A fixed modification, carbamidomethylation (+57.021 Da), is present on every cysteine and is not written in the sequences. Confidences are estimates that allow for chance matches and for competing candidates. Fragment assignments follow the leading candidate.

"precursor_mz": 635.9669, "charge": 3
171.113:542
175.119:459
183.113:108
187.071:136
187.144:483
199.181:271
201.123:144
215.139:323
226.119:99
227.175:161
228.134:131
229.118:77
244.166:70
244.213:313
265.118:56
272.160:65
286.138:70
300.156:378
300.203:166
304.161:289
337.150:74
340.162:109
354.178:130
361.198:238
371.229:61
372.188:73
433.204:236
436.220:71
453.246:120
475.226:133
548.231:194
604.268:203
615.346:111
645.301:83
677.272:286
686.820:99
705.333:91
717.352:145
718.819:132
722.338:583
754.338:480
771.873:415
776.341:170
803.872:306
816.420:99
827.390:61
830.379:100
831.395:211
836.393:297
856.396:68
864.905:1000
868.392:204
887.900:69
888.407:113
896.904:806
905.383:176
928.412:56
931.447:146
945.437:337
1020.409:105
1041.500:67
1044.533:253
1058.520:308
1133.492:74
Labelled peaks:
175.119 → y1
304.161 → y2
433.204 → y3
548.231 → y4
677.272 → y5
776.341 → y6
905.383 → y7
1020.409 → y8
1133.492 → y9
645.301 → y10²⁺
718.819 → y11²⁺
754.338 → y12²⁺
803.872 → y13²⁺
868.392 → y14²⁺
896.904 → y15²⁺
171.113 → b2
300.156 → b3
686.820 → y11-CH4SO²⁺
722.338 → y12-CH4SO²⁺
771.873 → y13-CH4SO²⁺
836.393 → y14-CH4SO²⁺
864.905 → y15-CH4SO²⁺
887.900 → y15-H2O²⁺
272.160 → a3
286.138 → internal-GEV
888.407 → y15-H2O²⁺ iso1
Peptide candidates:
1. LGEVAM(ox)RLDEVEDEER [very high, 99%]
Modifications: oxidation on M6
Calculated monoisotopic mass: 1904.8786 Da
Intensity explained: 57%
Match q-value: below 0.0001
Species: Entamoeba histolytica
Order taken from the database: none

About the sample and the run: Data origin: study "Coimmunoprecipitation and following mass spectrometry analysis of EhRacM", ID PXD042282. Source species: Entamoeba histolytica HM-1:IMSS. Recorded for this sample: strain: HM-1:IMSS; material: trophozoites; genotype: empty vector (pEhEx-HA mock); treatment: DSP crosslinking; medium: BIS medium; extract: anti-HA co-immunoprecipitation eluate. Cleavage enzyme: trypsin. Spectrometer: Orbitrap Fusion Lumos.